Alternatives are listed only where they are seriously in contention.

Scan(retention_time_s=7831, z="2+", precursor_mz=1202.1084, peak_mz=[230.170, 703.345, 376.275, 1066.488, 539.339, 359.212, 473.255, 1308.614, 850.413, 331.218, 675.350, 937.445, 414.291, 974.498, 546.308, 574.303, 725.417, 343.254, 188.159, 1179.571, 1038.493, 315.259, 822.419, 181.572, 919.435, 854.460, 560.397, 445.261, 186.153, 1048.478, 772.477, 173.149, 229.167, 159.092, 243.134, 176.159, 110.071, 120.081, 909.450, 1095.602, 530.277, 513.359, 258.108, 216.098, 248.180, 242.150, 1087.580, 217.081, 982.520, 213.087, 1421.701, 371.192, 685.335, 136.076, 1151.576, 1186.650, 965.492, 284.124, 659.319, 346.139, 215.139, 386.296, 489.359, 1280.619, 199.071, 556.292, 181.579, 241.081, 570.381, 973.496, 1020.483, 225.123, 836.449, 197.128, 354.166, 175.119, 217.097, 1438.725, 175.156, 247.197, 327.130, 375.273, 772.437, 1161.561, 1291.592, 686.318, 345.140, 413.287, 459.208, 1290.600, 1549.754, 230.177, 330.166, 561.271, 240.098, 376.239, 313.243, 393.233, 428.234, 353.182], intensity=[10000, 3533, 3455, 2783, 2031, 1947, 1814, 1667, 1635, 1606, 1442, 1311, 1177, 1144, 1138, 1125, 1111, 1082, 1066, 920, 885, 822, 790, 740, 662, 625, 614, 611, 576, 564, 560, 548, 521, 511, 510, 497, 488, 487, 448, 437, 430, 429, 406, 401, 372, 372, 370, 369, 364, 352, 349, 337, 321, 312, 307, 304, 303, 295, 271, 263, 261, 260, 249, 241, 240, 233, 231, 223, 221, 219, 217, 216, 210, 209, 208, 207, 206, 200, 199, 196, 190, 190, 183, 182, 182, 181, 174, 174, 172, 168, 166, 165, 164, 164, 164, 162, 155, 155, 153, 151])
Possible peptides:
  (+229.16)-ENTEFSELELQEWYK(+229.16) (0.99)
Mass error: -1.0 ppm
Cleavages seen: 14 of 14
Observed mass: 2402.202 Da
Order not shown by the fragments: none
Peak assignments:
120.081  immonium F
136.076  immonium Y
159.092  immonium W
199.071  SE-H2O internal
215.139  EL-CO internal
216.098  NT internal
217.081  SE internal
225.123  EL-H2O internal
230.170  whole tag
240.098  QE-H2O internal
242.150  LQ internal
243.134  EL internal
258.108  QE internal
327.130  NTE-H2O internal
330.166  SEL internal
331.218  a(1)
345.140  NTE internal
353.182  ELQ-H2O internal
359.212  b(1)
371.192  ELQ internal
376.275  y(1)
445.261  a(2)
459.208  SELE internal
473.255  b(2)
539.339  y(2)
546.308  a(3)
556.292  b(3)-H2O
574.303  b(3)
675.350  a(4)
685.335  b(4)-H2O
686.318  b(4)-NH3
703.345  b(4)
725.417  y(3)
822.419  a(5)
836.449  y(4)-H2O
850.413  b(5)
854.460  y(4)
909.450  a(6)
919.435  b(6)-H2O
937.445  b(6)
965.492  y(5)-NH3
982.520  y(5)
1038.493  a(7)
1048.478  b(7)-H2O
1066.488  b(7)
1095.602  y(6)
1151.576  a(8)
1161.561  b(8)-H2O
1179.571  b(8)
1280.619  a(9)
1290.600  b(9)-H2O
1291.592  b(9)-NH3
1308.614  b(9)
1421.701  b(10)
1549.754  b(11)

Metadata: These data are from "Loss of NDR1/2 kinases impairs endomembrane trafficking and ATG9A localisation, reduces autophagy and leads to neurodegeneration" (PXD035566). Sample origin: Mus musculus. Sample details: strain: C57BL/6J background; material: hippocampus; time: postnatal day 20; extract: total proteome (phospho-enrichment flow-through), high-pH reversed-phase fraction; tmt mix: 5 control and 5 Ndr1/2 double knockout hippocampi; fraction: high-pH fraction 4. The protease used was trypsin. Peptides were fragmented with HCD and the spectra were recorded on Orbitrap Eclipse.